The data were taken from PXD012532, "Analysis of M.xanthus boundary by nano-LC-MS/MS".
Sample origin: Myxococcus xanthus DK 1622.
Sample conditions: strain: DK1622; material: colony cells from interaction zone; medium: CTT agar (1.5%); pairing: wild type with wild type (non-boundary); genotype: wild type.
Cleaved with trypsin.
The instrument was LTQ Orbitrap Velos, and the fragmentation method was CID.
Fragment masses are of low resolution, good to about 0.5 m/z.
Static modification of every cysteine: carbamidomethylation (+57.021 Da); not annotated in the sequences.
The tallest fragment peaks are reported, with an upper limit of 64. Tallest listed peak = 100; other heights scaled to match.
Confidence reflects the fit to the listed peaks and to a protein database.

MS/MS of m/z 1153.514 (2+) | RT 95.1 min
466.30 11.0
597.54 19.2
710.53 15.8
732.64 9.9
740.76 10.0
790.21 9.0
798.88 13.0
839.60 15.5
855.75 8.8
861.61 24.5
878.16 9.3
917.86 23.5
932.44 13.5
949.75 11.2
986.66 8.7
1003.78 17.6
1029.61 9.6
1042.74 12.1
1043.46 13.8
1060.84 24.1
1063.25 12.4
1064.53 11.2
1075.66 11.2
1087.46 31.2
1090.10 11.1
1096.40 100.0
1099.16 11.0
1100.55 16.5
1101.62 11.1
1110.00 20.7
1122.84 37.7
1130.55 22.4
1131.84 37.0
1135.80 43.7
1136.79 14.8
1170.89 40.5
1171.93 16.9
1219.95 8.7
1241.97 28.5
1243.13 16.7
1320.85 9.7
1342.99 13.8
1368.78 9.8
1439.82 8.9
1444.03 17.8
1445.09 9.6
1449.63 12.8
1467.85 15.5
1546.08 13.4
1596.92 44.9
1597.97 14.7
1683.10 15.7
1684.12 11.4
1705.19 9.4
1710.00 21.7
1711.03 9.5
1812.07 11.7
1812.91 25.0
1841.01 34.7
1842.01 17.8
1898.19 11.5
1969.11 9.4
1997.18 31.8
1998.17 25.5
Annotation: no assignments
Putative peptide: unassigned
Neutral mass: 2305.013 Da